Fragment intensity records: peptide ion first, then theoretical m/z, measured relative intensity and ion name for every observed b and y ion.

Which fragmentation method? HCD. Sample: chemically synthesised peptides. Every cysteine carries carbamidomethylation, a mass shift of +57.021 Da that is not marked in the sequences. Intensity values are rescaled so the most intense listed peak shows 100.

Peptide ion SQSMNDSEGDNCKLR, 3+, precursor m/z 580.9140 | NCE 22
175.119	0.2 y1
216.098	23.8 b2
288.203	0.2 y2
303.130	2.4 b3
345.689	0.2 y5^2
431.714	0.6 y7^2
434.170	0.2 b4
496.235	0.2 y8^2
539.751	2.1 y9^2
597.264	2.5 y10^2
654.286	8.2 y11^2
663.240	0.3 b6
690.372	0.3 y5
719.806	11.7 y12^2
763.322	100.0 y13^2
862.420	0.6 y7
1078.495	0.2 y9

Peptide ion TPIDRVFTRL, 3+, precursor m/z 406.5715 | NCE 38
132.102	5.5 y1
199.108	2.1 b2
268.663	0.3 y4^2
288.203	1.5 y2
318.197	0.4 y5^2
389.251	4.0 y3
396.248	21.0 y6^2
415.232	0.8 b7^2
453.761	100.0 y7^2
510.303	54.2 y8^2
536.319	12.2 y4
558.830	11.8 y9^2
635.388	9.4 y5
829.457	1.4 b7

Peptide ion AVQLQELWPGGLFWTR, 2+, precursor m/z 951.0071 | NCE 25
171.113	1.1 b2
175.119	1.6 y1
276.167	3.5 y2
299.171	13.8 b3
412.255	6.4 b4
462.246	3.0 y3
540.314	4.2 b5
609.314	4.9 y4
669.357	11.8 b6
722.398	0.7 y5
779.420	1.9 y6
782.441	18.9 b7
801.925	0.5 y13^2
836.441	3.9 y7
865.954	2.3 y14^2
933.494	100.0 y8
968.520	24.4 b8
1065.573	1.3 b9
1119.573	34.7 y9
1232.657	10.2 y10
1292.700	0.6 b12
1361.700	9.2 y11
1489.759	4.6 y12
1602.843	2.1 y13

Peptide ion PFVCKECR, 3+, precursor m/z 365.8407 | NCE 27
175.119	14.3 y1
245.128	24.8 b2
296.647	6.0 y4^2
335.150	43.9 y2
344.197	8.6 b3
376.663	96.6 y5^2
381.186	2.5 b6^2
426.197	61.0 y6^2
464.192	52.7 y3
499.731	82.4 y7^2
504.228	3.7 b4
592.287	52.2 y4
752.318	100.0 y5
851.386	7.3 y6

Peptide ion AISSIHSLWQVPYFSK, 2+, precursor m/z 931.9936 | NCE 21
147.113	2.7 y1
234.145	10.5 y2
359.193	3.0 b4
381.213	5.9 y3
609.336	21.2 b6
641.329	100.0 y5
696.359	31.7 y11^2
696.367	31.7 b7
740.398	14.7 y6
809.452	22.9 b8
815.425	3.4 b14^2
839.933	20.5 y14^2
868.456	14.9 y7
995.531	14.2 b9
1054.536	27.1 y8
1123.589	19.3 b10
1167.620	5.5 y9
1222.658	82.3 b11
1254.652	30.8 y10
1391.711	16.2 y11

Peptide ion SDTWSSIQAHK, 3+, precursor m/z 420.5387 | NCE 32
147.113	100.0 y1
203.066	37.0 b2
284.172	37.3 y2
304.114	8.0 b3
355.209	26.9 y3
385.711	5.4 y7^2
483.267	31.2 y4
596.352	18.3 y5
683.383	22.9 y6
770.416	85.5 y7

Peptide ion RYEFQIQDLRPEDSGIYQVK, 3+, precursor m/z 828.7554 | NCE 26
147.113	12.4 y1
246.181	14.5 y2
374.240	4.4 y3
449.214	2.1 b3
537.303	5.4 y4
568.285	1.6 y10^2
646.336	1.0 y11^2
675.352	5.7 b10^2
702.878	100.0 y12^2
707.409	1.2 y6
724.341	1.1 b5
788.399	2.9 b12^2
794.441	11.7 y7
824.420	1.1 y14^2
837.425	2.8 b6
845.913	25.4 b13^2
889.429	1.6 b14^2
909.468	2.2 y8
917.940	14.2 b15^2
965.484	1.8 b7
974.482	35.9 b16^2
1018.526	1.2 y17^2
1056.013	23.4 b17^2
1080.511	47.7 b8
1120.043	27.2 b18^2
1135.563	4.6 y10
1164.579	2.2 y19^2
1169.577	17.3 b19^2

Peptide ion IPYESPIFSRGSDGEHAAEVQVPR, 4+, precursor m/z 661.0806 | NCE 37
175.119	27.4 y1
186.124	4.9 y3^2
211.144	23.2 b2
272.172	25.1 y2
371.240	13.1 y3
499.299	29.9 y4
503.775	35.7 y9^2
596.807	8.8 y11^2
598.367	47.1 y5
684.680	20.3 y19^3
687.335	5.8 b6
713.691	32.3 y20^3
726.347	5.0 y14^2
727.410	45.5 y6
756.705	23.2 y21^3
798.447	100.0 y7
804.398	10.6 y15^2
811.059	18.0 y22^3
818.386	10.5 b15^2
843.410	8.7 y23^3
847.914	8.9 y16^2
869.484	79.0 y8
921.448	21.7 y17^2
922.434	9.1 b17^2
977.990	10.8 y18^2
1026.516	33.0 y19^2
1070.032	24.2 y20^2
1134.554	30.1 y21^2
1192.607	8.8 y11
1216.085	8.9 y22^2